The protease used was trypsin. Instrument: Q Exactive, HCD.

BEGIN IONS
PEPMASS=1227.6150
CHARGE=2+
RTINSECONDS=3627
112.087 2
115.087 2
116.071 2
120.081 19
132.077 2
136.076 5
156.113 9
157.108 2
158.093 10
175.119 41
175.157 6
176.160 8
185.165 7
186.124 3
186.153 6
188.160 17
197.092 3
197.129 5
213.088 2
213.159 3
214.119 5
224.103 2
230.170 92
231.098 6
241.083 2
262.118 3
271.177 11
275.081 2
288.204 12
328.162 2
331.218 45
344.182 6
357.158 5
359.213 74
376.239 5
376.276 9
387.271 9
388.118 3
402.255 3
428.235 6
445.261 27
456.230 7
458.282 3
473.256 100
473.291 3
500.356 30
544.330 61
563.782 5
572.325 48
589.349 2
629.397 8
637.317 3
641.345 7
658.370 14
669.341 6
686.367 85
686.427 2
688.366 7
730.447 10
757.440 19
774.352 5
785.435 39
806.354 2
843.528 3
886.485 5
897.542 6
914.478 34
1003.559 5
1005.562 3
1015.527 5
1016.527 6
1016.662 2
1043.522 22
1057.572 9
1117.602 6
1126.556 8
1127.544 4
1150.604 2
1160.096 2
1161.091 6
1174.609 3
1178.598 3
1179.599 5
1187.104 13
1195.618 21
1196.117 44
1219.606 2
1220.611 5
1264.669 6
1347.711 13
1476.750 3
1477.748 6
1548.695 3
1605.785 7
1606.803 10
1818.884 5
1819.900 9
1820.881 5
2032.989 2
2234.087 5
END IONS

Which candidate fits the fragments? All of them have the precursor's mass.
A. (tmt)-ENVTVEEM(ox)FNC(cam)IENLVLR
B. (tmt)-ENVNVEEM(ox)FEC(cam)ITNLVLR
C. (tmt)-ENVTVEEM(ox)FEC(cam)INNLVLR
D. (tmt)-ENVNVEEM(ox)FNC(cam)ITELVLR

(tmt)-ENVNVEEM(ox)FNC(cam)ITELVLR (D).

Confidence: 99%
Annotation:
mz,ion
473.26,b2
230.17,intact tag
686.37,b4
359.21,b1
544.33,a3
572.33,b3
331.22,a1
1196.12,precursor-CH4SO++ iso1
175.12,y1
785.44,b5
914.48,b6
500.36,y4
445.26,a2
1043.52,b7
1195.62,precursor-CH4SO++
757.44,a5
120.08,immonium F
658.37,a4
1347.71,y11-CH4SO
288.20,y2
271.18,y2-NH3
158.09,y1-NH3
730.45,y6
387.27,y3
1126.56,b8-CH4SO
629.40,y5
185.17,LV-CO internal
456.23,b2-NH3
1605.79,y13-CH4SO
669.34,b4-NH3
231.10,TE internal
1264.67,y10
1016.53,a7 iso1
1117.60,y9
344.18,ITE internal
886.49,a6
1003.56,y8
214.12,NV internal
1015.53,a7
262.12,FN internal
1476.75,y12-CH4SO
843.53,y7
186.12,NV-CO internal
213.16,LV internal
275.08,NC(cam) internal
213.09,TE-H2O internal
112.09,immonium R-NH3
157.11,y1-H2O
328.16,NVN internal